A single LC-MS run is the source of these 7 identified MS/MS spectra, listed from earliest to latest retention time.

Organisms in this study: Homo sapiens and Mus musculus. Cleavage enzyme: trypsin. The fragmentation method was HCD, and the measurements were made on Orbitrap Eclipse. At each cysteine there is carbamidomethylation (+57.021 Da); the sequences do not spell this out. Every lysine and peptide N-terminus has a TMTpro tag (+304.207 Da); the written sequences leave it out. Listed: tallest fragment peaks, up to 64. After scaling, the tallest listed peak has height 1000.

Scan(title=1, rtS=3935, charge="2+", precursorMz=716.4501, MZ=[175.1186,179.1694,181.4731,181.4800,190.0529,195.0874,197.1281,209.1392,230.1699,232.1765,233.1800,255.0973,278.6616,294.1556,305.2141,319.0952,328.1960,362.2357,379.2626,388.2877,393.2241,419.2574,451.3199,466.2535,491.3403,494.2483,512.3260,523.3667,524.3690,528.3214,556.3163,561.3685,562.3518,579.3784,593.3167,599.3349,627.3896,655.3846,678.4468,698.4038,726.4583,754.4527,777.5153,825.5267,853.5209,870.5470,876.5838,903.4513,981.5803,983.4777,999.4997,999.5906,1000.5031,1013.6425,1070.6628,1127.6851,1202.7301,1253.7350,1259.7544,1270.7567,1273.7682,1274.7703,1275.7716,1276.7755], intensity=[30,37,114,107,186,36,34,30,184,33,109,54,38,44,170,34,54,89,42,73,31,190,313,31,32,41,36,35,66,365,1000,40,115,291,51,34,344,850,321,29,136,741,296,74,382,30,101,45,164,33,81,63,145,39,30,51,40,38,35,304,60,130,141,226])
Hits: {"GGHVVVQK": "99%"}
Fragment matches:
| m/z | ion |
|---|---|
| 195.0874 | int. GH |
| 294.1556 | int. GHV |
| 305.2141 | whole tag |
| 328.1960 | b4++ |
| 362.2357 | b1 |
| 393.2241 | int. GHVV |
| 419.2574 | b2 |
| 451.3199 | y1 |
| 528.3214 | a3 |
| 556.3163 | b3 |
| 561.3685 | y2-H2O |
| 562.3518 | y2-NH3 |
| 579.3784 | y2 |
| 627.3896 | a4 |
| 655.3846 | b4 |
| 678.4468 | y3 |
| 726.4583 | a5 |
| 754.4527 | b5 |
| 777.5153 | y4 |
| 825.5267 | a6 |
| 853.5209 | b6 |
| 876.5838 | y5 |
| 981.5803 | b7 |
| 1013.6425 | y6 |
| 1070.6628 | y7 |

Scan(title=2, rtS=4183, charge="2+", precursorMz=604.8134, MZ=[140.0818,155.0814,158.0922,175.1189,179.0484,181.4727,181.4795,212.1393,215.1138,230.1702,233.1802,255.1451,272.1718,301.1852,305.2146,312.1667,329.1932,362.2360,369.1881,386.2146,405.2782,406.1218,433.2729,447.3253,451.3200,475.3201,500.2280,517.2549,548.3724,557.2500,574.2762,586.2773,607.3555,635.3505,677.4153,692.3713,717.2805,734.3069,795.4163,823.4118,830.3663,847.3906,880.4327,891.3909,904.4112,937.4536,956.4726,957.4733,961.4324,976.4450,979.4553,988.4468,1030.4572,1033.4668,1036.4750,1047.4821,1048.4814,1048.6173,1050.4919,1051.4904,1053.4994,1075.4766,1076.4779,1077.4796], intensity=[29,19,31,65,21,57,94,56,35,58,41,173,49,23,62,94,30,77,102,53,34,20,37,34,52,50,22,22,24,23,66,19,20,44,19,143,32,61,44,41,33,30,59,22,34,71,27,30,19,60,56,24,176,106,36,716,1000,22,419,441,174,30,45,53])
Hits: {"GLCGMGGPR": "99%"}
Fragment matches:
| m/z | ion |
|---|---|
| 158.0922 | y1-NH3 |
| 175.1189 | y1 |
| 255.1451 | y2-NH3 |
| 272.1718 | y2 |
| 305.2146 | whole tag |
| 312.1667 | y3-NH3 |
| 329.1932 | y3 |
| 362.2360 | b1 |
| 369.1881 | y4-NH3 |
| 386.2146 | y4 |
| 406.1218 | int. CGMG |
| 447.3253 | a2 |
| 475.3201 | b2 |
| 500.2280 | y5-NH3 |
| 517.2549 | y5 |
| 557.2500 | y6-NH3 |
| 574.2762 | y6 |
| 607.3555 | a3 |
| 635.3505 | b3 |
| 692.3713 | b4 |
| 717.2805 | y7-NH3 |
| 734.3069 | y7 |
| 795.4163 | a5 |
| 823.4118 | b5 |
| 830.3663 | y8-NH3 |
| 847.3906 | y8 |
| 880.4327 | b6 |
| 937.4536 | b7 |

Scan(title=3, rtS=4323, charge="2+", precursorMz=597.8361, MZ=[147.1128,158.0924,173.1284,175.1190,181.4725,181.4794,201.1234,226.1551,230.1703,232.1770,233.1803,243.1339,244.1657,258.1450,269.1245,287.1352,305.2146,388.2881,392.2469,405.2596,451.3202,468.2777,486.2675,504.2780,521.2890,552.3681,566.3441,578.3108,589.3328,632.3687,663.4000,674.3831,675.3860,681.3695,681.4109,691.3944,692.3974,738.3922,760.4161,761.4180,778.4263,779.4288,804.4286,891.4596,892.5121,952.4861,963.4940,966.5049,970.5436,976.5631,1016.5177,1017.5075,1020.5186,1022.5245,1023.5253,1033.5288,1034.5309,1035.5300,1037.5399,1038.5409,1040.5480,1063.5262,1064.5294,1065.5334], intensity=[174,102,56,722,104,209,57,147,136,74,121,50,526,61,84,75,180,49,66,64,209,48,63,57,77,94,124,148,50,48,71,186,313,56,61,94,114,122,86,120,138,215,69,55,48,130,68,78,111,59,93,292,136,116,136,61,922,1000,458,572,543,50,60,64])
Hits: {"SEGLSLER": "99%"}
Protein's organism: Mus musculus
Fragment matches:
| m/z | ion |
|---|---|
| 158.0924 | y1-NH3 |
| 175.1190 | y1 |
| 287.1352 | y2-NH3 |
| 305.2146 | whole tag |
| 392.2469 | b1 |
| 486.2675 | y4-H2O |
| 504.2780 | y4 |
| 521.2890 | b2 |
| 578.3108 | b3 |
| 663.4000 | a4 |
| 674.3831 | y6 |
| 691.3944 | b4 |
| 760.4161 | b5-H2O |
| 778.4263 | b5 |

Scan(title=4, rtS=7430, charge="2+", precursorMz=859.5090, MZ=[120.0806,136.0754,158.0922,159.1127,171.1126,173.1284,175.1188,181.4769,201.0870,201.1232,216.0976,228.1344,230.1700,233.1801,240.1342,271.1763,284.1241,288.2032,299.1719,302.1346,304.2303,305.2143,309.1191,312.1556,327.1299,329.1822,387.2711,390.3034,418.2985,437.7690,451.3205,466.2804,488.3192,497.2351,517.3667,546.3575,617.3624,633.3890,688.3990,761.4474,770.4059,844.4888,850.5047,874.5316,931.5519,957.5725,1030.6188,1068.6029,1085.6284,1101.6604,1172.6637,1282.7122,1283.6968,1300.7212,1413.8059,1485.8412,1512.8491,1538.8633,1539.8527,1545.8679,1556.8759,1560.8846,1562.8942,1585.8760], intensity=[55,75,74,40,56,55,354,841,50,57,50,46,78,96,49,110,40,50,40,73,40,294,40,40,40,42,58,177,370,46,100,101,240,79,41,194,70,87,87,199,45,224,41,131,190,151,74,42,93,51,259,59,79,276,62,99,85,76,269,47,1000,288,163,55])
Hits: {"LQSQLGVAETVLR": "99%"}
Protein's organism: Mus musculus
Fragment matches:
| m/z | ion |
|---|---|
| 158.0922 | y1-NH3 |
| 171.1126 | int. LG |
| 173.1284 | int. TV-CO |
| 175.1188 | y1 |
| 201.0870 | int. AE |
| 201.1232 | int. TV |
| 216.0976 | int. QS |
| 228.1344 | int. GVA |
| 271.1763 | y2-NH3 |
| 284.1241 | int. AET-H2O |
| 288.2032 | y2 |
| 299.1719 | int. QLG |
| 302.1346 | int. AET |
| 305.2143 | whole tag |
| 329.1822 | int. SQL |
| 387.2711 | y3 |
| 390.3034 | a1 |
| 418.2985 | b1 |
| 488.3192 | y4 |
| 546.3575 | b2 |
| 617.3624 | y5 |
| 633.3890 | b3 |
| 688.3990 | y6 |
| 761.4474 | b4 |
| 844.4888 | y8 |
| 850.5047 | p-H2O++ |
| 874.5316 | b5 |
| 931.5519 | b6 |
| 957.5725 | y9 |
| 1030.6188 | b7 |
| 1068.6029 | y10-NH3 |
| 1085.6284 | y10 |
| 1101.6604 | b8 |
| 1172.6637 | y11 |
| 1282.7122 | y12-H2O |
| 1283.6968 | y12-NH3 |
| 1300.7212 | y12 |

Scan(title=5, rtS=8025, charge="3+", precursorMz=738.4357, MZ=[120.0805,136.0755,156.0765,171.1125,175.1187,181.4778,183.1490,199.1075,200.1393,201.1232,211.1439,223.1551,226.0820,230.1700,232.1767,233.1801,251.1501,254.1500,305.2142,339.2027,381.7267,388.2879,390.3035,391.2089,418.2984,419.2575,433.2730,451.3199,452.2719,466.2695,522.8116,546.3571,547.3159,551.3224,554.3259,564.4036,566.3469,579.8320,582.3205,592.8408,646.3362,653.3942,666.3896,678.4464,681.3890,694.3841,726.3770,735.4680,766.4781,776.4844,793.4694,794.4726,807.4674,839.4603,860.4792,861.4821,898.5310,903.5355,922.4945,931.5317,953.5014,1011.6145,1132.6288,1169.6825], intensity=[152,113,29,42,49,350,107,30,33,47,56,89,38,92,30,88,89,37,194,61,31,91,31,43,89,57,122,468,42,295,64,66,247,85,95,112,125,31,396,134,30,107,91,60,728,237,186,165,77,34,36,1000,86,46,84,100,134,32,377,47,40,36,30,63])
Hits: {"GGYVLHIGTIYGNLK": "99%"}
Protein's organism: Mus musculus
Fragment matches:
| m/z | ion |
|---|---|
| 136.0755 | imm. Y |
| 171.1125 | int. IG |
| 223.1551 | int. LH-CO |
| 251.1501 | int. LH |
| 305.2142 | whole tag |
| 419.2575 | b2 |
| 451.3199 | y1 |
| 466.2695 | b6++ |
| 522.8116 | b7++ |
| 551.3224 | b8++ |
| 554.3259 | a3 |
| 564.4036 | y2 |
| 582.3205 | b3 |
| 592.8408 | b9-H2O++ |
| 653.3942 | a4 |
| 678.4464 | y3 |
| 681.3890 | b4 |
| 735.4680 | y4 |
| 766.4781 | a5 |
| 794.4726 | b5 |
| 898.5310 | y5 |
| 903.5355 | a6 |
| 931.5317 | b6 |
| 1011.6145 | y6 |
| 1169.6825 | y8 |
Probable second peptide in the scan: QNFIDPLQNLCDK [z=3] - b2 547.3159, y2 566.3469, b3 694.3841, y3 726.3770, b4 807.4674, y4 839.4603, b5 922.4945, y5 953.5014, b7 1132.6288

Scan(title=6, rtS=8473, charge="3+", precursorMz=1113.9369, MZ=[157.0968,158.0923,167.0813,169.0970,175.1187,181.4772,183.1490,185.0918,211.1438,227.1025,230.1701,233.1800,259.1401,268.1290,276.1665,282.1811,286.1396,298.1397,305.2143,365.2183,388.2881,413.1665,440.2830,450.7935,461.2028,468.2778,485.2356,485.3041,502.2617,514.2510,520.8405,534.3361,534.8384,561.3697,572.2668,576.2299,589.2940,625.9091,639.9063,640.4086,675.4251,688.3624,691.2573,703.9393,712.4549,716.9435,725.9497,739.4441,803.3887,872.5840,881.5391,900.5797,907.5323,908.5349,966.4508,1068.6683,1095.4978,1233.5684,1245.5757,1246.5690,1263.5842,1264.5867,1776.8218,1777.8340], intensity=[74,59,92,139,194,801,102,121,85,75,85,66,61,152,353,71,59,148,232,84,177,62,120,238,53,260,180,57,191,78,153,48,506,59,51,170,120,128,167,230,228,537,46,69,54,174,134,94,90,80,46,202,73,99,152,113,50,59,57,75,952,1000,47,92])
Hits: {"YKPAPLATLPSTLDPAEYDVSPETR": "99%"}
Protein's organism: Mus musculus
Fragment matches:
| m/z | ion |
|---|---|
| 157.0968 | int. PS-CO |
| 158.0923 | y1-NH3 |
| 167.0813 | int. PS-H2O |
| 169.0970 | int. PA |
| 175.1187 | y1 |
| 183.1490 | int. PL-CO |
| 185.0918 | int. PS |
| 211.1438 | int. PL |
| 227.1025 | int. PE |
| 259.1401 | y2-NH3 |
| 268.1290 | int. PST-H2O |
| 276.1665 | y2 |
| 282.1811 | int. APL |
| 286.1396 | int. PST |
| 298.1397 | int. PAE |
| 305.2143 | whole tag |
| 413.1665 | int. DPAE |
| 440.2830 | a1 |
| 450.7935 | b2++ |
| 461.2028 | int. PAEY |
| 468.2778 | b1 |
| 485.2356 | y4-NH3 |
| 502.2617 | y4 |
| 514.2510 | int. PSTLD |
| 534.8384 | b4++ |
| 572.2668 | y5-NH3 |
| 576.2299 | int. PAEYD |
| 589.2940 | y5 |
| 639.9063 | b6++ |
| 640.4086 | b6++ 13C |
| 675.4251 | b7++ |
| 688.3624 | y6 |
| 716.9435 | b8-H2O++ |
| 725.9497 | b8++ |
| 803.3887 | y7 |
| 872.5840 | a2 |
| 900.5797 | b2 |
| 966.4508 | y8 |
| 1068.6683 | b4 |
| 1095.4978 | y9 |
| 1245.5757 | y11-H2O |
| 1246.5690 | y11-NH3 |
| 1263.5842 | y11 |
| 1264.5867 | y11 13C |
| 1776.8218 | y16 |
| 1777.8340 | y16 13C |

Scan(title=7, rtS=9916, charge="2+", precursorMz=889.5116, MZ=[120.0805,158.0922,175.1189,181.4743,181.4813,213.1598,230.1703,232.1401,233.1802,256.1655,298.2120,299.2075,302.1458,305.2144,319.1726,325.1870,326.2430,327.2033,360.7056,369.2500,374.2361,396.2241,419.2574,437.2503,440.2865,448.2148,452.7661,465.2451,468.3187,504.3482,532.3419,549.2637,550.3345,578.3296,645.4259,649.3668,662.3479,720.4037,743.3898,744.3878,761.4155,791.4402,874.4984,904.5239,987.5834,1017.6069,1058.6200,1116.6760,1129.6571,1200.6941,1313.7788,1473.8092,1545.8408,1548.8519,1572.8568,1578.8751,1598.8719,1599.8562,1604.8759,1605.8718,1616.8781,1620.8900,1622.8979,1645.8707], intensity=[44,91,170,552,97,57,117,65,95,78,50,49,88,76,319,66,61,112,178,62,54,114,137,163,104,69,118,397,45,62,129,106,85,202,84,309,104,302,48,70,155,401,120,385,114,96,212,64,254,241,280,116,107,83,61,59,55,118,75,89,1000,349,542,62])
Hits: {"CLAAALIVLTESGR": "99%"}
Fragment matches:
| m/z | ion |
|---|---|
| 158.0922 | y1-NH3 |
| 175.1189 | y1 |
| 213.1598 | int. IV |
| 232.1401 | y2 |
| 256.1655 | int. LAA |
| 298.2120 | int. ALI |
| 302.1458 | y3-NH3 |
| 305.2144 | whole tag |
| 319.1726 | y3 |
| 326.2430 | int. LIV |
| 327.2033 | int. LAAA |
| 369.2500 | int. AALI |
| 437.2503 | a1 |
| 448.2148 | y4 |
| 465.2451 | b1 |
| 549.2637 | y5 |
| 550.3345 | a2 |
| 578.3296 | b2 |
| 649.3668 | b3 |
| 662.3479 | y6 |
| 720.4037 | b4 |
| 744.3878 | y7-NH3 |
| 761.4155 | y7 |
| 791.4402 | b5 |
| 874.4984 | y8 |
| 904.5239 | b6 |
| 987.5834 | y9 |
| 1017.6069 | b7 |
| 1058.6200 | y10 |
| 1116.6760 | b8 |
| 1129.6571 | y11 |
| 1200.6941 | y12 |
| 1313.7788 | y13 |